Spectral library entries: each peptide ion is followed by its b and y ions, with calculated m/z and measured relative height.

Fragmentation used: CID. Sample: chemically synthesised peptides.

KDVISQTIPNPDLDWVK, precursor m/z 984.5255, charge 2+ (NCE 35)
[343.1976,1] b3
[432.2605,5] y3
[443.2556,1] b8 2+
[456.2816,4] b4
[491.7820,1] b9 2+
[493.7507,1] y8 2+
[542.2771,1] y9 2+
[543.3137,2] b5
[547.2875,3] y4
[597.3299,1] b11 2+
[649.3430,1] y11 2+
[660.3715,10] y5
[671.3723,5] b6
[711.3854,1] b13 2+
[713.3723,1] y12 2+
[768.8989,1] b14 2+
[772.4199,7] b7
[775.3985,1] y6
[813.4303,1] y14 2+
[861.9385,1] b15 2+
[862.9645,1] y15 2+
[872.4512,11] y7
[885.5040,48] b8
[911.4727,2] b16 2+
[920.4780,2] y16 2+
[986.4942,1] y8
[1083.5470,100] y9
[1096.5997,6] b10
[1193.6525,1] b11
[1196.6310,13] y10
[1297.6787,13] y11
[1308.6794,8] b12
[1421.7634,3] b13
[1425.7373,2] y12
[1512.7693,13] y13
[1536.7904,7] b14
[1625.8534,3] y14
[1722.8698,2] b15
[1724.9218,1] y15
[1821.9381,2] b16
[1839.9487,1] y16

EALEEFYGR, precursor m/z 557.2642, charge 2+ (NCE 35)
[175.1190,3] y1
[201.0870,6] b2
[232.1404,35] y2
[271.6397,1] y4 2+
[314.1711,7] b3
[336.1610,1] y5 2+
[395.2037,68] y3
[400.6823,6] y6 2+
[443.2137,7] b4
[457.2243,21] y7 2+
[492.7429,2] y8 2+
[542.2722,87] y4
[572.2562,5] b5
[671.3148,100] y5
[719.3246,6] b6
[800.3574,48] y6
[882.3880,6] b7
[913.4414,17] y7
[939.4094,2] b8
[984.4785,1] y8

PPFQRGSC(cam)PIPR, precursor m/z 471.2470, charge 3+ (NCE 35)
[136.5895,1] y2 2+
[175.1190,1] y1
[193.1315,1] y3 2+
[195.1128,1] b2
[241.6579,1] y4 2+
[272.1717,2] y2
[313.6741,1] b5 2+
[321.6732,1] y5 2+
[342.1812,1] b3
[342.1848,1] b6 2+
[365.1892,1] y6 2+
[385.2558,1] y3
[385.7008,1] b7 2+
[393.7000,1] y7 2+
[465.7162,4] b8 2+
[470.2398,1] b4
[482.3085,7] y4
[514.2426,1] b9 2+
[535.7798,4] y9 2+
[570.7845,2] b10 2+
[609.3140,12] y10 2+
[619.3110,1] b11 2+
[626.3409,1] b5
[642.3392,1] y5
[657.8404,100] y11 2+
[683.3624,1] b6
[729.3712,1] y6
[770.3944,1] b7
[786.3927,1] y7
[930.4250,1] b8
[942.4938,1] y8
[1027.4778,1] b9
[1070.5524,1] y9
[1140.5619,1] b10

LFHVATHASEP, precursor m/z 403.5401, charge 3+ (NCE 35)
[116.0706,96] y1
[245.1132,3] y2
[249.1472,8] b4 2+
[261.1598,12] b2
[270.6243,10] y5 2+
[284.6657,9] b5 2+
[321.1481,2] y6 2+
[332.1452,3] y3
[335.1896,1] b6 2+
[398.2187,6] b3
[403.7190,2] b7 2+
[406.2009,1] y8 2+
[439.2376,42] b8 2+
[474.7303,53] y9 2+
[482.7536,100] b9 2+
[497.2871,15] b4
[540.2413,87] y5
[568.3242,6] b5
[641.2889,2] y6
[669.3719,6] b6
[712.3260,1] y7
[806.4308,4] b7
[811.3945,1] y8
[877.4679,4] b8
[964.4999,1] b9

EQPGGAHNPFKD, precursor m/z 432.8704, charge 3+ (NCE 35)
[134.0448,1] y1
[205.1077,1] y3 2+
[253.6341,1] y4 2+
[258.1085,3] b2
[262.1397,1] y2
[310.6556,1] y5 2+
[339.1537,1] b7 2+
[355.1612,1] b3
[379.1850,1] y6 2+
[396.1752,1] b8 2+
[412.1827,1] b4
[414.7036,5] y7 2+
[443.2143,2] y8 2+
[444.7016,1] b9 2+
[469.2041,1] b5
[471.7250,5] y9 2+
[506.2609,1] y4
[518.2358,1] b10 2+
[520.2514,100] y10 2+
[540.2413,1] b6
[582.2833,1] b11 2+
[584.2807,1] y11 2+
[620.3038,1] y5
[677.3002,1] b7
[757.3628,1] y6
[888.3959,1] b9
[1035.4642,1] b10

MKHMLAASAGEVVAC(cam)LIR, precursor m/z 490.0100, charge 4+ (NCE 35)
[175.1190,5] y1
[199.1045,1] b3 2+
[201.1472,1] y3 2+
[238.1259,1] b6 3+
[260.1427,1] b2
[281.1625,5] y4 2+
[288.2030,17] y2
[290.8157,1] b8 3+
[314.4947,1] b9 3+
[316.6811,22] y5 2+
[321.1667,1] b5 2+
[366.2153,20] y6 2+
[376.5161,3] b11 3+
[401.2871,10] y3
[409.5388,19] b12 3+
[415.7495,5] y7 2+
[442.5617,67] b13 3+
[466.2407,18] b14 3+
[471.2384,9] b9 2+
[499.7491,1] b10 2+
[519.5842,11] b15 3+
[528.2421,3] b4
[544.3000,1] y10 2+
[557.2789,18] b16 3+
[561.3177,34] y4
[564.2704,33] b11 2+
[566.6324,2] y16 3+
[613.8046,100] b12 2+
[632.3549,44] y5
[641.3262,2] b5
[658.8532,1] y13 2+
[663.3389,50] b13 2+
[698.8574,9] b14 2+
[712.3633,1] b6
[715.3952,1] y14 2+
[731.4233,12] y6
[778.8727,11] b15 2+
[783.4004,3] b7
[830.4917,1] y7
[835.4148,8] b16 2+
[849.4449,1] y16 2+
[870.4324,1] b8
[913.4924,1] y17 2+
[941.4695,1] b9
[959.5342,1] y8
[998.4910,1] b10
[1127.5336,1] b11

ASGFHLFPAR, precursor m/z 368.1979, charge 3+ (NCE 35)
[159.0764,8] b2
[172.1080,1] y3 2+
[175.1190,1] y1
[216.0979,1] b3
[246.1561,1] y2
[250.6162,1] b5 2+
[302.1843,1] y5 2+
[307.1583,1] b6 2+
[343.2088,5] y3
[363.1663,1] b4
[380.6925,2] b7 2+
[444.2480,3] y7 2+
[464.7374,1] b9 2+
[472.7587,100] y8 2+
[490.2773,1] y4
[500.2252,1] b5
[516.2747,40] y9 2+
[603.3613,1] y5
[613.3093,1] b6
[760.3777,1] b7

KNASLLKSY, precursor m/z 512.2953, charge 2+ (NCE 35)
[182.0812,41] y1
[201.1108,11] b4 2+
[243.1452,4] b2
[269.1132,55] y2
[312.1918,3] y5 2+
[314.1823,2] b3
[314.1949,2] b6 2+
[355.7078,2] y6 2+
[378.2423,3] b7 2+
[391.2263,2] y7 2+
[397.2082,35] y3
[401.2143,4] b4
[421.7584,94] b8 2+
[448.2478,2] y8 2+
[514.2984,1] b5
[623.3763,7] y5
[627.3824,45] b6
[710.4083,16] y6
[755.4774,100] b7
[781.4454,14] y7
[842.5094,30] b8
[895.4883,53] y8

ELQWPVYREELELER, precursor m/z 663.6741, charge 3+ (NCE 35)
[209.1264,1] y3 2+
[243.1339,1] b2
[304.1616,1] y2
[330.1898,1] y5 2+
[371.1925,2] b3
[417.2456,1] y3
[459.2324,1] y7 2+
[537.2829,5] y8 2+
[546.2882,2] y4
[557.2719,2] b4
[601.3036,1] b9 2+
[618.8146,5] y9 2+
[659.3723,1] y5
[716.8752,100] y11 2+
[722.3670,1] b11 2+
[753.3930,1] b6
[786.8883,1] b12 2+
[788.4149,1] y6
[809.9149,35] y12 2+
[843.4303,1] b13 2+
[873.9441,10] y13 2+
[907.9516,1] b14 2+
[916.4564,1] b7
[917.4575,1] y7
[930.4861,1] y14 2+
[1072.5575,1] b8
[1073.5586,1] y8
[1201.6000,1] b9

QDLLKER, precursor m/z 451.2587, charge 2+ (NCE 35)
[175.1190,50] y1
[244.0928,30] b2
[273.1739,8] y4 2+
[299.6816,1] b5 2+
[304.1616,59] y2
[329.7159,66] y5 2+
[357.1768,33] b3
[387.2294,42] y6 2+
[432.2565,99] y3
[470.2609,11] b4
[545.3406,69] y4
[598.3559,5] b5
[658.4246,100] y5
[727.3985,18] b6
[773.4516,13] y6

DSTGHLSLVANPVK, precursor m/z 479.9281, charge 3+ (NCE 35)
[147.1128,2] y1
[172.1206,1] y3 2+
[203.0663,12] b2
[229.1421,1] y4 2+
[246.1812,1] y2
[249.6008,1] b5 2+
[264.6606,5] y5 2+
[304.1139,1] b3
[306.1428,1] b6 2+
[314.1949,39] y6 2+
[343.2340,10] y3
[349.6588,5] b7 2+
[361.1354,1] b4
[370.7369,13] y7 2+
[414.2529,3] y8 2+
[455.7351,57] b9 2+
[457.2769,25] y4
[470.7949,6] y9 2+
[491.2536,16] b10 2+
[498.1943,2] b5
[528.3140,95] y5
[539.3244,6] y10 2+
[548.2751,1] b11 2+
[567.8351,23] y11 2+
[596.8015,3] b12 2+
[611.2784,3] b6
[618.3589,100] y12 2+
[627.3824,52] y6
[646.3357,12] b13 2+
[661.8750,3] y13 2+
[698.3104,8] b7
[740.4665,9] y7
[811.3945,26] b8
[827.4985,2] y8
[910.4629,4] b9
[940.5826,1] y9
[981.5000,1] b10
[1077.6415,1] y10
[1095.5430,1] b11
[1134.6630,1] y11
[1192.5957,1] b12

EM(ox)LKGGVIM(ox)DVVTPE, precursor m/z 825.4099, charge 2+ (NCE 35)
[245.1132,31] y2
[277.0853,1] b2
[346.1609,29] y3
[390.1693,2] b3
[445.2293,2] y4
[496.2512,1] b9 2+
[518.2643,1] b4
[544.2977,4] y5
[553.7646,1] b10 2+
[575.2858,1] b5
[603.2989,5] b11 2+
[630.8289,2] y12 2+
[632.3073,2] b6
[652.8331,7] b12 2+
[659.3246,1] y6
[687.3708,2] y13 2+
[703.3569,34] b13 2+
[731.3756,6] b7
[751.8833,14] b14 2+
[760.8885,1] y14 2+
[806.3600,4] y7
[844.4597,4] b8
[919.4441,5] y8
[991.4951,4] b9
[1018.5125,1] y9
[1075.5339,1] y10
[1106.5221,4] b10
[1132.5554,4] y11
[1205.5905,14] b11
[1260.6504,2] y12
[1304.6588,57] b12
[1373.7345,2] y13
[1405.7065,100] b13
[1502.7593,1] b14

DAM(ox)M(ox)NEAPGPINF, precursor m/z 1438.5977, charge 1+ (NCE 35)
[481.1421,1] b4
[490.2660,2] y4
[547.2875,1] y5
[595.1851,1] b5
[644.3402,100] y6
[715.3774,21] y7
[724.2277,1] b6
[795.2648,6] b7
[844.4199,1] y8
[892.3175,1] b8
[949.3390,4] b9
[958.4629,1] y9
[1046.3917,1] b10
[1105.4983,2] y10
[1159.4758,27] b11
[1252.5337,3] y11
[1273.5188,12] b12
[1323.5708,1] y12